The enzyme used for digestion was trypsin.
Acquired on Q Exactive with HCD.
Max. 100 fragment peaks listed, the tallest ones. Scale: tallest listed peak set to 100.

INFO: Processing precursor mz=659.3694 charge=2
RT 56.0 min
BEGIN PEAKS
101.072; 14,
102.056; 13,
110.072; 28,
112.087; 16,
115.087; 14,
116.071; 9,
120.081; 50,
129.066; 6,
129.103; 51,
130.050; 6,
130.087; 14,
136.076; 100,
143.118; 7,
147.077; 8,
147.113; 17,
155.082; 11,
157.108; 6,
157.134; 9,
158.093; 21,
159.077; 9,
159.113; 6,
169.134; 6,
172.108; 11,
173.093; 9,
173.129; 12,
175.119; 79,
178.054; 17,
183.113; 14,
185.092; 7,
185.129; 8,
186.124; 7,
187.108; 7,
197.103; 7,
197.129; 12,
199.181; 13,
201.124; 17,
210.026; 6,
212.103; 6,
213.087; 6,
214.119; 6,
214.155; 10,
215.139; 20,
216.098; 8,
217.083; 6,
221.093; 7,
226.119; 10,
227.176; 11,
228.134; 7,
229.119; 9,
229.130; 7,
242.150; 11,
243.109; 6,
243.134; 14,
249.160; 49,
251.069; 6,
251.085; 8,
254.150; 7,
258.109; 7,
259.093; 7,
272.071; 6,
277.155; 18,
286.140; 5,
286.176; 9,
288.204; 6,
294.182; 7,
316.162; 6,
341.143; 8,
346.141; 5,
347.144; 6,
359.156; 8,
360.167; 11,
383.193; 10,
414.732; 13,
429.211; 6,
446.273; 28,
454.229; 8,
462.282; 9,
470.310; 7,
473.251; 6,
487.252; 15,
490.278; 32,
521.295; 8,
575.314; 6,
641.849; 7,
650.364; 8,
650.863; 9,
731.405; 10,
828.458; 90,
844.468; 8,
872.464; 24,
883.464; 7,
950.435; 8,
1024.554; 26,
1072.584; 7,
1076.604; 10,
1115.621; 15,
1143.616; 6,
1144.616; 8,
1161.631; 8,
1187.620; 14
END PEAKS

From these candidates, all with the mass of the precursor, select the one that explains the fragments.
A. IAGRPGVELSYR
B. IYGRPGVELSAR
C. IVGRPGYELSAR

Option B. Matched b and y ions stand at 5 for A, 12 for B and 6 for C.

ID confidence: very strong
Annotation: 175.119 [y1], 446.273 [y4], 575.314 [y5], 731.405 [y7], 828.458 [y8], 414.732 [y8(2+)], 521.295 [y10(2+)], 277.155 [b2], 490.278 [b4], 872.464 [b8], 1072.584 [b10], 1143.616 [b11], 157.108 [y1-18], 158.093 [y1-17], 229.130 [y2-17], 1024.554 [y10-17], 1187.620 [y11-17], 316.162 [b3-18], 473.251 [b4-17], 249.160 [a2], 462.282 [a4], 844.468 [a8], 1115.621 [a11], 650.364 [precursor-18(2+)], 155.082 [PG internal], 159.077 [SA internal], 173.129 [LS-28 internal], 183.113 [LS-18 internal], 201.124 [LS internal], 215.139 [EL-28 internal], 221.093 [YG internal], 229.119 [VE internal], 243.134 [EL internal], 254.150 [PGV internal], 286.140 [GVE internal], 383.193 [PGVE internal], 102.056 [imm. E], 112.087 [imm. R-17], 136.076 [imm. Y], 650.863 [precursor-18(2+) M+1], 1144.616 [b11 M+1]